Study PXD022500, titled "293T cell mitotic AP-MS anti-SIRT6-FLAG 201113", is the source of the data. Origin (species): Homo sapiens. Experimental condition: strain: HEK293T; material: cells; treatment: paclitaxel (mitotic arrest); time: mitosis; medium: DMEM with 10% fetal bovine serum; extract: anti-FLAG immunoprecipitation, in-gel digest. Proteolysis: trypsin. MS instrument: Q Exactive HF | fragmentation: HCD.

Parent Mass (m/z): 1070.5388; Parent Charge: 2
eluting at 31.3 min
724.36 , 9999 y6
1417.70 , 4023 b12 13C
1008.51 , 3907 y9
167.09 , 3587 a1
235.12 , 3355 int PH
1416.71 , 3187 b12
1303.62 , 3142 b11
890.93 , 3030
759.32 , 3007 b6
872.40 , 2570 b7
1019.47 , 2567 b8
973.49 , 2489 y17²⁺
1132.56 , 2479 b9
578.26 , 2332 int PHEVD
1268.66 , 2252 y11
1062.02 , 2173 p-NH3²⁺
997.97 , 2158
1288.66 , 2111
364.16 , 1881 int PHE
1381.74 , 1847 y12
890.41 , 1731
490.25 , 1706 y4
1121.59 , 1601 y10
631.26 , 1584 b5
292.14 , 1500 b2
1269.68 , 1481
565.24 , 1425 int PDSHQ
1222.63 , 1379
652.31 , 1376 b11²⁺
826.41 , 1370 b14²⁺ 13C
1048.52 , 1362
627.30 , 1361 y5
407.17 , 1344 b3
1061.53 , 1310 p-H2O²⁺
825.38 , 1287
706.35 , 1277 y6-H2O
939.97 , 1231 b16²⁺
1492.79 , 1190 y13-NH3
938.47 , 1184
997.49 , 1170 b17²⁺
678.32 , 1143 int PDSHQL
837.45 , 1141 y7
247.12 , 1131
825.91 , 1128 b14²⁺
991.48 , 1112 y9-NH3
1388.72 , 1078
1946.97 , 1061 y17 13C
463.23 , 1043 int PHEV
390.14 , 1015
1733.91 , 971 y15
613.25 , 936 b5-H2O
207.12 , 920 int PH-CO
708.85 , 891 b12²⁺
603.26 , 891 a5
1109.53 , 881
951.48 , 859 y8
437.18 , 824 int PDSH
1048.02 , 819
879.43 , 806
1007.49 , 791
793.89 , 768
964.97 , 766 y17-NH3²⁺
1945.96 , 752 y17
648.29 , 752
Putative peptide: (+57.02)-HPDSHQLFIGNLPHEVDK
Estimated confidence: 65%
Close rivals: H(+57.02)PDSHQLFIGNLPHEVDK, 25%
Too few site-determining ions to place the modification firmly.
Source protein: Ras GTPase-activating protein-binding protein 1 (G3BP1, Q13283)
Protein's organism: Homo sapiens